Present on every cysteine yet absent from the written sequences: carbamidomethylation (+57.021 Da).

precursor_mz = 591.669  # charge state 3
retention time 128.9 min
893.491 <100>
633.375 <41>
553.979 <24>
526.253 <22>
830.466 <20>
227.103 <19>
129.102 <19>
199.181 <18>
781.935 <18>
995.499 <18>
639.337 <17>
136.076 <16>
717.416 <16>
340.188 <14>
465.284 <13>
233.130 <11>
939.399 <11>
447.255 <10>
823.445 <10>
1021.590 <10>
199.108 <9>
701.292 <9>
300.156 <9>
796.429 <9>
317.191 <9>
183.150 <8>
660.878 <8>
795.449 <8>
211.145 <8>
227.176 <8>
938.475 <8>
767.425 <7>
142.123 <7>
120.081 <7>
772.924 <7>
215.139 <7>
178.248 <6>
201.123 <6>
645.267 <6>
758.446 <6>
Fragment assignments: 893.491 [y7]; 633.375 [y5]; 553.979 [y14^3]; 526.253 [int. PELAD]; 830.466 [y14^2]; 227.103 [int. PE]; 781.935 [y13^2]; 639.337 [b6]; 136.076 [Y immonium]; 717.416 [y12^2]; 340.188 [b3]; 447.255 [y7^2]; 1021.590 [y8]; 199.108 [int. PE-CO]; 300.156 [int. LAD]; 317.191 [y5^2]; 183.150 [a2]; 660.878 [y11^2]; 211.145 [b2]; 120.081 [F immonium]; 772.924 [y13-H2O^2]; 215.139 [int. LT]
Likeliest peptide: IPELADIKPYPFLTR
Estimated confidence: near certain
Modified residues: none
Formula: C85H133N19O22
Calculated monoisotopic mass: 1771.9873 Da
Share of listed intensity explained: 69%
Backbone bonds with an ion: 8 of 14
Source protein: Acyl-coenzyme A oxidase acox-1.2 (acox-1.2, O62137)
Protein positions: 52-66
Taxon: Caenorhabditis elegans
Observed mass: 1771.985 Da
Residues the ladder does not order: A5-D6, P9-Y10, P11-R15

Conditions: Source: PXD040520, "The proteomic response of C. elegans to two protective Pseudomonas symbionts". Sample species: Caenorhabditis elegans. Protein digestion was performed with trypsin. Fragmentation: HCD; instrument: Orbitrap Fusion Lumos.